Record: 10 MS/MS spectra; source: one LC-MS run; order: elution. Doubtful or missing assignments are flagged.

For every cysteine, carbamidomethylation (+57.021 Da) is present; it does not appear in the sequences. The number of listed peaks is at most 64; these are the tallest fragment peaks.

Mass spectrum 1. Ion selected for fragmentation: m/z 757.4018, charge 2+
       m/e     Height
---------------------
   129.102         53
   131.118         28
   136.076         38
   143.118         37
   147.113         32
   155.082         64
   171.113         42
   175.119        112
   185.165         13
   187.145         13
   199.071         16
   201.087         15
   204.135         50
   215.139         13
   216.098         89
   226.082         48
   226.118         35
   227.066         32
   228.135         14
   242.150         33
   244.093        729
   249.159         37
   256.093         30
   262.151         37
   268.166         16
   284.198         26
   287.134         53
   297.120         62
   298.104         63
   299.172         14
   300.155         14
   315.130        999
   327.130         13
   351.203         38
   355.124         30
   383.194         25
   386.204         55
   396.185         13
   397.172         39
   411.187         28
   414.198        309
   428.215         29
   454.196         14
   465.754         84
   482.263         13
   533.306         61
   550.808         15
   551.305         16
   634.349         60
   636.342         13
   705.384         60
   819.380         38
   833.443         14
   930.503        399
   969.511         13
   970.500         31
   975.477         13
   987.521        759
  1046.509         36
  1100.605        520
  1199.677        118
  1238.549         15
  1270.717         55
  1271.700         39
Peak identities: {"315.130": "b(3)", "987.521": "y(10)", "244.093": "b(2)", "1100.605": "y(11)", "930.503": "y(9)", "414.198": "b(4)", "1199.677": "y(12)", "175.119": "y(1)", "216.098": "a(2)", "465.754": "y(9)++", "155.082": "int(GP)", "298.104": "b(3)-NH3", "297.120": "b(3)-H2O", "533.306": "y(5)", "705.384": "y(7)", "634.349": "y(6)", "386.204": "a(4)", "1270.717": "y(13)", "287.134": "a(3)", "226.082": "b(2)-H2O", "171.113": "int(AV)", "397.172": "b(4)-NH3", "143.118": "int(AV-CO)", "262.151": "y(2)", "226.118": "int(PQ)", "227.066": "b(2)-NH3", "970.500": "y(10)-NH3", "284.198": "int(AVL)", "551.305": "y(11)++ M+1", "268.166": "int(LGP)", "550.808": "y(11)++", "201.087": "int(EA)", "833.443": "y(8)", "300.155": "int(EAV)", "215.139": "int(TI)", "969.511": "y(10)-H2O", "187.145": "int(TI-CO)", "396.185": "b(4)-H2O"}
Rank 1: NEAVLGPQATGTISR (firm)
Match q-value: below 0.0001
Protein's organism: Myxococcus xanthus
Stretches of unproven order: N1-E2, G11-I13

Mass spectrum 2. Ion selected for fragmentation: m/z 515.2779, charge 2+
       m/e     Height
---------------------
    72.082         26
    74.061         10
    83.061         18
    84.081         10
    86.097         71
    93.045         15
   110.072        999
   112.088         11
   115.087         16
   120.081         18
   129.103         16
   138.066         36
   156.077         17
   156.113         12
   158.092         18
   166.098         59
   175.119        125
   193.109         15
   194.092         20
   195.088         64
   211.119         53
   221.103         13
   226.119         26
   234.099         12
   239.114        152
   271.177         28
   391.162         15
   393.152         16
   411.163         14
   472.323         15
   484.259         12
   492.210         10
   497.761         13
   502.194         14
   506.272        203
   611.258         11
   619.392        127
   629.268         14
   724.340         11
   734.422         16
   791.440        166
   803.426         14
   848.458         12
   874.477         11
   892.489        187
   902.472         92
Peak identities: {"110.072": "immonium H", "506.272": "prec-H2O++", "892.489": "y(8)", "791.440": "y(7)", "239.114": "b(2)", "619.392": "y(5)", "175.119": "y(1)", "86.097": "immonium L/I", "211.119": "a(2)", "271.177": "y(2)-NH3", "120.081": "immonium F", "158.092": "y(1)-NH3", "734.422": "y(6)", "393.152": "b(4)-H2O", "472.323": "y(4)", "391.162": "int(GDFA)", "629.268": "b(6)", "411.163": "b(4)", "221.103": "b(2)-H2O", "724.340": "b(7)-H2O", "112.088": "immonium R-NH3", "611.258": "b(6)-H2O", "874.477": "y(8)-H2O", "74.061": "immonium T"}
Rank 1: HTGDFAILR (firm)
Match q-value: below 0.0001
Protein's organism: Myxococcus xanthus
Stretches of unproven order: none

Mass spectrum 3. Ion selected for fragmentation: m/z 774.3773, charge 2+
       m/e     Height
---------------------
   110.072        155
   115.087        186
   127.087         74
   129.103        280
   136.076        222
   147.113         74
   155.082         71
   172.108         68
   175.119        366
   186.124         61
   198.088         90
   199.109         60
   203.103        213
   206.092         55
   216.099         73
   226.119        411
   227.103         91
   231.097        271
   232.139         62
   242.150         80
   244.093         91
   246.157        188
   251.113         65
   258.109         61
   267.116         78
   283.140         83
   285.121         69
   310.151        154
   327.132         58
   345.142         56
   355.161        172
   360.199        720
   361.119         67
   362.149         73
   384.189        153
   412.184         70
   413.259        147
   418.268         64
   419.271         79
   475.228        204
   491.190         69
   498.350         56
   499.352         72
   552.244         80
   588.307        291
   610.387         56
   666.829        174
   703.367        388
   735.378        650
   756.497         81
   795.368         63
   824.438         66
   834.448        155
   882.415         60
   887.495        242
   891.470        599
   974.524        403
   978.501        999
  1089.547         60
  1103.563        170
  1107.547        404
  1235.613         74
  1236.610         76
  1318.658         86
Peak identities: {"978.501": "y(9)", "360.199": "y(3)", "735.378": "y(6)", "891.470": "y(8)", "226.119": "int(PQ)", "1107.547": "y(10)", "175.119": "y(1)", "588.307": "y(5)", "475.228": "y(4)", "666.829": "y(12)++", "355.161": "int(PQE)", "834.448": "y(7)", "384.189": "int(TGPQ)", "198.088": "b(3)-H2O", "283.140": "int(GPQ)", "552.244": "b(6)-H2O", "1236.610": "y(11) M+1", "127.087": "int(GP-CO)", "1235.613": "y(11)", "216.099": "b(3)", "155.082": "int(GP)", "412.184": "int(GPQE)", "795.368": "b(9)-H2O", "258.109": "int(QE)", "327.132": "int(QES-H2O)", "345.142": "int(QES)"}
Rank 1: GTGPQESGVFLDGQR (firm)
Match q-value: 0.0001
Protein's organism: Myxococcus xanthus
Stretches of unproven order: G1-G3, G13-Q14

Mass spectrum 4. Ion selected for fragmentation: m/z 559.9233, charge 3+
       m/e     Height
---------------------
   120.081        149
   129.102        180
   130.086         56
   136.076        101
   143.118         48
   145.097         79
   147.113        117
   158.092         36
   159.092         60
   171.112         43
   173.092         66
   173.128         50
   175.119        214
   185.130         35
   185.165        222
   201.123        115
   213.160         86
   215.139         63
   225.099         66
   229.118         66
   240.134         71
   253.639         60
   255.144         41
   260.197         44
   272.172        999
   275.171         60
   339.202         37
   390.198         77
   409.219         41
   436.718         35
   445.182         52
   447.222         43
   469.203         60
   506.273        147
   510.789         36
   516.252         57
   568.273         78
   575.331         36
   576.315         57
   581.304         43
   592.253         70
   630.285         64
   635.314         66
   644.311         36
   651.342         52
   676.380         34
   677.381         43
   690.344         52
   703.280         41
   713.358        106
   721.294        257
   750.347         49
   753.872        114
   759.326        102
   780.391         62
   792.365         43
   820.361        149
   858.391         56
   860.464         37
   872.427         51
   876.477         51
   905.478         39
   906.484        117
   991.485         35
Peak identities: {"272.172": "y(2)", "721.294": "b(6)", "175.119": "y(1)", "820.361": "b(7)", "120.081": "immonium F", "201.123": "int(EV-CO)", "759.326": "y(6)", "136.076": "immonium Y", "592.253": "b(5)", "225.099": "b(2)", "229.118": "int(EV)", "630.285": "y(5)", "858.391": "y(7)", "445.182": "b(4)", "792.365": "a(7)", "255.144": "y(2)-NH3", "703.280": "b(6)-H2O", "158.092": "y(1)-NH3"}
Rank 1: HSYGFEVVENEDPR (firm)
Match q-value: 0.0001
Protein's organism: Myxococcus xanthus
Stretches of unproven order: H1-S2, Y3-G4, N10-D12

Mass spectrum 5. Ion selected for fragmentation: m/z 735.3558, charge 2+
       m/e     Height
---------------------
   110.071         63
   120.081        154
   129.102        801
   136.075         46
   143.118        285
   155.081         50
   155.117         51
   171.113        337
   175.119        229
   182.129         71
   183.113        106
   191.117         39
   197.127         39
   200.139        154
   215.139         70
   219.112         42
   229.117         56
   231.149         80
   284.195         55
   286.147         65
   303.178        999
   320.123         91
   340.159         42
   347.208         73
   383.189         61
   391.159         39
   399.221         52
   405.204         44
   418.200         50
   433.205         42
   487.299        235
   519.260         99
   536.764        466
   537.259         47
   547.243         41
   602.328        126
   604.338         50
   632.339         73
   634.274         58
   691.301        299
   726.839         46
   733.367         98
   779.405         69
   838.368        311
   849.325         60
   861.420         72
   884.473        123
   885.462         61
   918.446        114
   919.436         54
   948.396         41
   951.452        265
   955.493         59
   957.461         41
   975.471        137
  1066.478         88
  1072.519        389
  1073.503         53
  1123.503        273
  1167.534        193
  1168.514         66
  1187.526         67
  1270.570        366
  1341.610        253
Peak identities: {"303.178": "y(2)", "1270.570": "y(11)", "838.368": "y(7)", "691.301": "y(6)", "1123.503": "y(10)", "951.452": "y(8)", "1341.610": "y(12)", "175.119": "y(1)", "1167.534": "b(11)", "200.139": "b(2)", "120.081": "immonium F", "183.113": "b(2)-NH3", "519.260": "b(5)", "320.123": "int(FGD)", "1066.478": "y(9)", "632.339": "b(6)", "347.208": "b(3)", "182.129": "b(2)-H2O", "779.405": "b(7)", "286.147": "y(2)-NH3", "634.274": "y(5)", "229.117": "int(DL)", "418.200": "y(3)", "726.839": "prec-NH3++", "433.205": "int(FGDL)", "219.112": "int(AF)", "547.243": "y(4)", "391.159": "int(AFGD)", "191.117": "int(AF-CO)"}
Rank 1: KAFGDLFGSEDQR (firm)
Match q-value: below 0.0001
Protein's organism: Myxococcus xanthus
Stretches of unproven order: none

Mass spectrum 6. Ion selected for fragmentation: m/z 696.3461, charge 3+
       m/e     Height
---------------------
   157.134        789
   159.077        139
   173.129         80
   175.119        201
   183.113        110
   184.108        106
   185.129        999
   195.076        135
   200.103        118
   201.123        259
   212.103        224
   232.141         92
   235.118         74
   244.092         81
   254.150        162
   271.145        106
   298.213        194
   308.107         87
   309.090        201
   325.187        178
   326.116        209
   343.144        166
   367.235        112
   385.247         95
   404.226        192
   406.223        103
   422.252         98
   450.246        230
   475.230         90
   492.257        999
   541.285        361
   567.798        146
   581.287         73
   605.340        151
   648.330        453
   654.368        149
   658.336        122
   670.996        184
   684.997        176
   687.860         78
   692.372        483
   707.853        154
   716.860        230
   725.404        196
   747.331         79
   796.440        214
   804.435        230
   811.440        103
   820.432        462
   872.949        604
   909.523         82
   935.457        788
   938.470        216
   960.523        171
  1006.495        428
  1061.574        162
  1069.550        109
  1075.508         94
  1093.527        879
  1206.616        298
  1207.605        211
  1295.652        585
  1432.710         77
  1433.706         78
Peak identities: {"872.949": "y(17)++", "1295.652": "y(12)", "648.330": "y(12)++", "541.285": "y(5)", "716.860": "y(13)++", "212.103": "b(2)", "938.470": "y(18)++", "796.440": "y(8)", "326.116": "b(3)-NH3", "175.119": "y(1)", "725.404": "y(7)", "404.226": "y(4)", "343.144": "b(3)", "707.853": "y(13)-H2O++", "654.368": "y(6)", "195.076": "b(2)-NH3", "658.336": "y(19)+++", "200.103": "int(GAA)", "1069.550": "y(10)", "271.145": "y(5)++", "184.108": "a(2)", "909.523": "y(9)", "1433.706": "y(13) M+1", "1432.710": "y(13)"}
Rank 1: NPMGAAIHPECLAAIHSAAR (firm)
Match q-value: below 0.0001
Protein's organism: Myxococcus xanthus
Stretches of unproven order: G4-I7, P9-E10, S17-A19

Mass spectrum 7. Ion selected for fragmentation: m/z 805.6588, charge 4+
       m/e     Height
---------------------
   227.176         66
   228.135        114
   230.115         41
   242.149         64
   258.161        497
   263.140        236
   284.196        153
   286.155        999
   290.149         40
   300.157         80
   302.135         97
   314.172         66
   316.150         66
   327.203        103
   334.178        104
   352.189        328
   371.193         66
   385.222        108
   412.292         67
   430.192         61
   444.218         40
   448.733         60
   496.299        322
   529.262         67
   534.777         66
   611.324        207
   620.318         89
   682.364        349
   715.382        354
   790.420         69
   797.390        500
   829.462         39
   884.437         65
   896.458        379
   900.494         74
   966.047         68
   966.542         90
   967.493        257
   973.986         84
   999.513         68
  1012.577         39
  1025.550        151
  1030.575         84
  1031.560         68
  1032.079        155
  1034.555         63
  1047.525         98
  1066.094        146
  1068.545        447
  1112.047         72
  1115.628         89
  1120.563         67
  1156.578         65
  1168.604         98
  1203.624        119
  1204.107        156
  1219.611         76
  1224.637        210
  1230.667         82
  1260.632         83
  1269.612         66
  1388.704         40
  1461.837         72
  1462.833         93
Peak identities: {"286.155": "b(2)", "797.390": "y(7)", "258.161": "a(2)", "1068.545": "y(10)", "896.458": "y(8)", "682.364": "y(6)", "496.299": "y(4)", "967.493": "y(9)", "1224.637": "y(12)", "611.324": "y(5)", "1203.624": "y(23)++", "228.135": "int(IN)", "385.222": "b(3)", "1168.604": "b(11)", "302.135": "int(VSD)", "620.318": "int(PASVQH)", "1260.632": "y(24)++", "300.157": "int(DAL)", "371.193": "int(ADAL)", "534.777": "y(10)++", "316.150": "int(SDI)", "430.192": "int(SDIN)", "448.733": "y(8)++", "230.115": "int(TQ)"}
Rank 1: VWVSDINPASVQHAVTQYGVTAVDADALHR (good)
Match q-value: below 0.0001
Protein's organism: Myxococcus xanthus
Stretches of unproven order: V1-W2, S4-I6, P8-V11, Q12-Y18, G19-V20, A27-R30

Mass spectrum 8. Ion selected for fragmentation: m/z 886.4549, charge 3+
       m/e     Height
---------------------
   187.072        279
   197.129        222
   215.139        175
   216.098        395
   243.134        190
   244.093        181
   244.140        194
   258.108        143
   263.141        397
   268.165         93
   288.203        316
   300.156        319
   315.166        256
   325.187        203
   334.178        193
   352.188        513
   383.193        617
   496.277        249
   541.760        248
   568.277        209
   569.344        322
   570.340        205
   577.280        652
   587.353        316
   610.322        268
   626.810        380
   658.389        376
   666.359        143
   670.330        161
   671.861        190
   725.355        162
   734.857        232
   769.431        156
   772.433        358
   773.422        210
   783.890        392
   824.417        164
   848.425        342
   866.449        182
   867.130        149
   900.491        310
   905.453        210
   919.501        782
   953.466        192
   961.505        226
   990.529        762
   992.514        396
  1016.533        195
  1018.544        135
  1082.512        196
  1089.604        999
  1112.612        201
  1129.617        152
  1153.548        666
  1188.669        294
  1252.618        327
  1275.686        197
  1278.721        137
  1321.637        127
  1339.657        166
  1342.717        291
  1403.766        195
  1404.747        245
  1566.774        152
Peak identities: {"848.425": "b(8)", "610.322": "y(11)++", "496.277": "y(9)++", "961.505": "b(9)", "905.453": "y(17)++"}
Rank 1: AHPEVTNVLFTGGDPMIM(+15.99)TEAVLAK (speculative); else AHPEVTNVLFTGGDPM(+15.99)IMTEAVLAK (speculative)

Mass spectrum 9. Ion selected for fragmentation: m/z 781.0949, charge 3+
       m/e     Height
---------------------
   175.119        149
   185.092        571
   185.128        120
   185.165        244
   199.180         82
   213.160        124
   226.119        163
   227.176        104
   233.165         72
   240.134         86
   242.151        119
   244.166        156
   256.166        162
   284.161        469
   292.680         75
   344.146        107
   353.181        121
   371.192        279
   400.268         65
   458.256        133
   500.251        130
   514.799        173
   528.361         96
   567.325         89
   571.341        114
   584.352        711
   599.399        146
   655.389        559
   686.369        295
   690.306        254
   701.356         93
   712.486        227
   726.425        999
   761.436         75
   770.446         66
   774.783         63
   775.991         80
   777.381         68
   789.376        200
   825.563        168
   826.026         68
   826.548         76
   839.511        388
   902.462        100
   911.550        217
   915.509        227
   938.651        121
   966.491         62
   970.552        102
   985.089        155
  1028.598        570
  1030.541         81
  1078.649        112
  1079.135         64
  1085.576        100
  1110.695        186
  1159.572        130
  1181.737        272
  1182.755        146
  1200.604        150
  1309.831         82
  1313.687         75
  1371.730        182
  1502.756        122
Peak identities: {"726.425": "y(7)", "584.352": "y(5)", "1028.598": "b(9)", "655.389": "y(6)", "839.511": "y(8)", "686.369": "b(12)++", "185.165": "a(2)", "915.509": "b(8)", "1371.730": "b(12)", "514.799": "b(9)++", "226.119": "int(PQ)", "256.166": "int(LAA)", "1200.604": "y(11)", "175.119": "y(1)", "458.256": "b(8)++", "213.160": "b(2)", "1502.756": "b(13)", "185.128": "int(LA)", "242.151": "int(QL)", "571.341": "b(10)++", "344.146": "int(LDD)", "227.176": "int(LL)", "970.552": "y(9)", "1085.576": "y(10)", "567.325": "y(5)-NH3", "240.134": "int(AAP)", "199.180": "int(LL-CO)", "1313.687": "y(12)", "292.680": "y(5)++"}
Rank 1: LVGRPYTQLLDDMLAAPQLAR (firm)
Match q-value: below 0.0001
Protein's organism: Myxococcus xanthus
Stretches of unproven order: L1-V2, G3-Q8, P17-A20

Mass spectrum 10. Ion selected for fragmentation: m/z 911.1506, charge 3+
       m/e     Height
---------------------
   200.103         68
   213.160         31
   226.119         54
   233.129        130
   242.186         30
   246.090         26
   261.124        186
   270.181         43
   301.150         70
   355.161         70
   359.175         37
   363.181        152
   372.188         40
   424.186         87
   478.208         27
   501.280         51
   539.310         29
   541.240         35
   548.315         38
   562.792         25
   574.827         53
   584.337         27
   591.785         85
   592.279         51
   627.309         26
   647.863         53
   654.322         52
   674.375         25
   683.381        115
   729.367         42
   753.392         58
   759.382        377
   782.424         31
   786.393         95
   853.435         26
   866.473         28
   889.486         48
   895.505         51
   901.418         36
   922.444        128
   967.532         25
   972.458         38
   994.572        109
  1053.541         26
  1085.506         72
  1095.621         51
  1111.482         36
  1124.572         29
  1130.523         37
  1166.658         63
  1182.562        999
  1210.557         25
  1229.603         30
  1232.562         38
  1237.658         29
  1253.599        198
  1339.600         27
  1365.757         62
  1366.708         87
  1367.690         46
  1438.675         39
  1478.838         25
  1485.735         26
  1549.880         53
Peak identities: {"1182.562": "y(10)", "759.382": "y(7)", "1253.599": "y(11)", "261.124": "int(PY)", "363.181": "y(3)", "233.129": "int(PY-CO)", "922.444": "y(8)", "683.381": "b(12)++", "994.572": "b(8)", "424.186": "int(PYY)", "591.785": "y(10)++", "1085.506": "y(9)", "355.161": "int(PQE)", "301.150": "int(TAQ)", "200.103": "int(AQ)", "1166.658": "b(10)", "1365.757": "b(12)", "753.392": "int(PQEWLV)", "226.119": "int(PQ)", "574.827": "b(10)-H2O++", "1549.880": "b(14)", "647.863": "b(11)++", "654.322": "int(PQEWL)", "895.505": "b(7)", "592.279": "int(PYYPA)", "1095.621": "b(9)", "372.188": "int(TAQA)", "548.315": "b(9)++", "541.240": "int(PQEW)", "213.160": "int(LV)", "782.424": "b(6)", "242.186": "b(2)", "539.310": "b(9)-H2O++", "478.208": "y(4)", "627.309": "y(11)++", "1478.838": "b(13)", "674.375": "b(12)-H2O++"}
Rank 1: KLPQEWLVTAQALAPYYPAIDMGR (firm)
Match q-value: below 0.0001
Protein's organism: Myxococcus xanthus
Stretches of unproven order: K1-L2, P3-W6, P18-I20, M22-R24

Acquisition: The biological material was derived from Myxococcus xanthus DK 1622. Recorded for this sample: strain: DK1622 derivative. The protease here was trypsin. Instrument = Q Exactive.